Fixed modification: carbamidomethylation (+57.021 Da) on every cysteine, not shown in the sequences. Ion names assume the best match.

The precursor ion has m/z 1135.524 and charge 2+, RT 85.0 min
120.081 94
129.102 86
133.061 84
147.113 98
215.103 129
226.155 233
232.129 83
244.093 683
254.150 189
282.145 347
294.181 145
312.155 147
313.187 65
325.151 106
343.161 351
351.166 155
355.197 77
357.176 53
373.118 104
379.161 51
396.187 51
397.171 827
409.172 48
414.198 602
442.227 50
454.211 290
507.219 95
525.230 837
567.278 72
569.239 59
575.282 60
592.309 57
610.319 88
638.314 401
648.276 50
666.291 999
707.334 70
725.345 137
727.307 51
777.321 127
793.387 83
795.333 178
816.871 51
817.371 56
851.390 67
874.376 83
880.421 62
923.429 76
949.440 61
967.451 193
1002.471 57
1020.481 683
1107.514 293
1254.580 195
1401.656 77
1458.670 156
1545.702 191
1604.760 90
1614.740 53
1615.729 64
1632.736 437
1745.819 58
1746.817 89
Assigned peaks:
y1: 147.113
y2: 294.181
y3: 454.211
y4: 569.239
y5: 666.291
y6: 795.333
y7: 923.429
y8: 1020.481
y9: 1107.514
y10: 1254.580
y11: 1401.656
y12: 1458.670
y13: 1545.702
y14: 1632.736
y14^2+: 816.871
y15: 1745.819
b3: 282.145
b4: 397.171
b5: 525.230
b6: 638.314
b7: 725.345
b15: 1604.760
y1-H2O: 129.102
y5-H2O: 648.276
y6-H2O: 777.321
y8-H2O: 1002.471
b4-H2O: 379.161
b5-H2O: 507.219
b7-H2O: 707.334
b9-H2O: 851.390
a3: 254.150
a6: 610.319
internal VD: 215.103
internal PK: 226.155
internal DQ: 244.093
internal SPK: 313.187
internal VDQ: 343.161
internal PKE: 355.197
internal DQI: 357.176
internal PDC: 373.118
internal AVDQ: 414.198
internal SPKE: 442.227
internal PKEPD: 567.278
internal PKEPDC: 727.307
imm(F): 120.081
y14^2+ isotope: 817.371
y15 isotope: 1746.817
Match: [Gln->pyro-Glu]-QAVDQISSGFFSPKEPDCFK (99%)
Modified residues: cyclisation to pyroglutamate on the N-terminus; Monoisotopic mass: 2269.0361 Da; Share of listed intensity explained: 88%; Bonds covered: 17 of 19; Species: Homo sapiens; Neutral mass: 2269.033 Da

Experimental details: The sample was sourced from Homo sapiens. Recorded for this sample: clinical group: histologically normal; time: fetal; material: heart; extract: basic reversed-phase peptide fractionation; method: basic reversed-phase fractionation, LTQ Orbitrap Elite; fraction: 06. The digestion used trypsin. Spectra were acquired by HCD fragmentation.